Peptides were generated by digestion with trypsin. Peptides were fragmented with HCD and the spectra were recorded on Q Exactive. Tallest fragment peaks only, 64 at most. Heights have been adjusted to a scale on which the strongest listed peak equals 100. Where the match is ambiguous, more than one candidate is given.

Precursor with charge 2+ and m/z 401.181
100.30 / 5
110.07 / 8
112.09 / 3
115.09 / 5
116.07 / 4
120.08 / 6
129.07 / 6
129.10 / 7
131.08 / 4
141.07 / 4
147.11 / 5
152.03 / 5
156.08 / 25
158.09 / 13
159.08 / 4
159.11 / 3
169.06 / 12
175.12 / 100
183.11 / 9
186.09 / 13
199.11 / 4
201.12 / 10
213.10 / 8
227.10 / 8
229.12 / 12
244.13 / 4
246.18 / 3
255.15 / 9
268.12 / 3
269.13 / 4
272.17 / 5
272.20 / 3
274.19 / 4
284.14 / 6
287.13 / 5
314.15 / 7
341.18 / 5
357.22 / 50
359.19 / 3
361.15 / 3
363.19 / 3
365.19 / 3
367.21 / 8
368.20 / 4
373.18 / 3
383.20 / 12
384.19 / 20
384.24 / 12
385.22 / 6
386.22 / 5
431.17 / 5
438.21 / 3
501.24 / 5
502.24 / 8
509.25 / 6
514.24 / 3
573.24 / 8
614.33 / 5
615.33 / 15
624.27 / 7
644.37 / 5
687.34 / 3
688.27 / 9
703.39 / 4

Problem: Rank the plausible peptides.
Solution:
- LDAAM[Oxidation]AGH 99%

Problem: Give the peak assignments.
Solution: 156.08: y1, 213.10: y2, 284.14: y3, 431.17: y4, 573.24: y6, 688.27: y7, 229.12: b2, 438.21: y5-CH4SO, 509.25: y6-CH4SO, 624.27: y7-CH4SO, 201.12: a2, 110.07: immonium H

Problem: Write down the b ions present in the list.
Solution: b2.

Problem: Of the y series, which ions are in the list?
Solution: y1, y2, y3, y4, y6 and y7.

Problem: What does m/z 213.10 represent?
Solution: Ion y2 is the peak at m/z 213.10: the last 2 residues (GH), charge 1+.

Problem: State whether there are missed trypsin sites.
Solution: Count: 0.